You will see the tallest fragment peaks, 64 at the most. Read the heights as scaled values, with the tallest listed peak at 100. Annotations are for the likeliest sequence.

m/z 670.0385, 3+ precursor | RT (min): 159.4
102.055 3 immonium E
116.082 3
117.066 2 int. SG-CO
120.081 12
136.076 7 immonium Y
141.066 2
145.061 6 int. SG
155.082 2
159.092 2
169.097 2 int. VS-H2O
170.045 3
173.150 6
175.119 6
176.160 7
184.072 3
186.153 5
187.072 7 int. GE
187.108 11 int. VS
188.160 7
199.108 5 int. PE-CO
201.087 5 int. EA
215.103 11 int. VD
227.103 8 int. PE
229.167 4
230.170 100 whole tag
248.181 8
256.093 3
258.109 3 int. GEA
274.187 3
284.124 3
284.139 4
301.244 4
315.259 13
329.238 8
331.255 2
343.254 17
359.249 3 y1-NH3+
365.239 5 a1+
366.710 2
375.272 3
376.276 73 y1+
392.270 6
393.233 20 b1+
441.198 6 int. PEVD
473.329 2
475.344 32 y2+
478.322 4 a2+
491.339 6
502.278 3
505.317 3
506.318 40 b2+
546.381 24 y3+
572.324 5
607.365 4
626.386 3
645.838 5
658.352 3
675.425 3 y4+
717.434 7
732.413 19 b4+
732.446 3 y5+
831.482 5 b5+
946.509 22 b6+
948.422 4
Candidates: {"[+229.1629]-YLPEVDVSGSGEAVK[+229.1629]": "secure, 99%"}
Monoisotopic mass: 2007.0930 Da
Bond coverage: 10 of 14
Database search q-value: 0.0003
Neutral mass: 2007.094 Da
Order not fixed by the main ion series: P3-E4, V7-S10

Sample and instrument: Source organism: Emiliania huxleyi. Proteins were cut into peptides with trypsin. MS/MS on Q Exactive HF, fragmentation by HCD.